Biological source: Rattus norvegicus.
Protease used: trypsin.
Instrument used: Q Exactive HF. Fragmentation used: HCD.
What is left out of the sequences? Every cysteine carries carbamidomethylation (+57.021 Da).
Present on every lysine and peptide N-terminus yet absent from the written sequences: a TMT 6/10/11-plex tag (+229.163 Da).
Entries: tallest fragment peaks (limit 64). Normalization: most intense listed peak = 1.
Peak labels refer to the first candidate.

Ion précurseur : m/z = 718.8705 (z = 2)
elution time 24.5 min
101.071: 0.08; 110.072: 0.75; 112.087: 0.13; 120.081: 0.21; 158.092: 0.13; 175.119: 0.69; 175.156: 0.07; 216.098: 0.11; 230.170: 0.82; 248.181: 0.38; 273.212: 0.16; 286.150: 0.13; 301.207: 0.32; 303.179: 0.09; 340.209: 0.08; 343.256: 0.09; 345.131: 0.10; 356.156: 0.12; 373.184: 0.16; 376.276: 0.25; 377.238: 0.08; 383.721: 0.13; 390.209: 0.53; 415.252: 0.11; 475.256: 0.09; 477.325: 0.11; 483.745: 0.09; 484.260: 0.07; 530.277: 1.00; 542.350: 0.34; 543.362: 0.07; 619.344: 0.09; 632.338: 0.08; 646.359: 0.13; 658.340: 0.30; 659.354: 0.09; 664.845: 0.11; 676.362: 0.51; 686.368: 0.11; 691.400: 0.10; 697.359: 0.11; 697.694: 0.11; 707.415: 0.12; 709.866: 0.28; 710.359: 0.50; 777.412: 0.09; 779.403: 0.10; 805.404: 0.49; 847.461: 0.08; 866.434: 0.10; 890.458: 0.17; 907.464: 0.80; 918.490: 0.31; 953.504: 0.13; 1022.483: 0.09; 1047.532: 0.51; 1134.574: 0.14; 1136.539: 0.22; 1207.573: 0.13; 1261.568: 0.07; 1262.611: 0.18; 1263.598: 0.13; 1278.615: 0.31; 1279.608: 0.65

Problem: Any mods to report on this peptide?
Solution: No modifications to list.

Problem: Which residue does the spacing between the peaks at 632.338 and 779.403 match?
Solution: Observed 147.065, residue mass 147.068, matched to phenylalanine (F).

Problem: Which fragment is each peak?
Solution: 101.071: immonium Q, 112.087: immonium R-NH3, 120.081: immonium F, 158.092: y1-NH3, 175.119: y1, 216.098: int(SQ), 230.170: cleaved tag, 273.212: a1, 286.150: y2-NH3, 301.207: b1, 303.179: y2, 373.184: y3-NH3, 390.209: y3, 415.252: b2, 530.277: b3, 632.338: y5, 658.340: b4, 709.866: precursor-H2O++, 710.359: precursor-NH3++, 777.412: a5, 779.403: y6, 805.404: b5, 907.464: y7, 918.490: b6, 1022.483: y8, 1047.532: b7, 1134.574: b8, 1136.539: y9, 1262.611: b9

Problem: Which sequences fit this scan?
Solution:
1) ANDQFLESQR - 0.99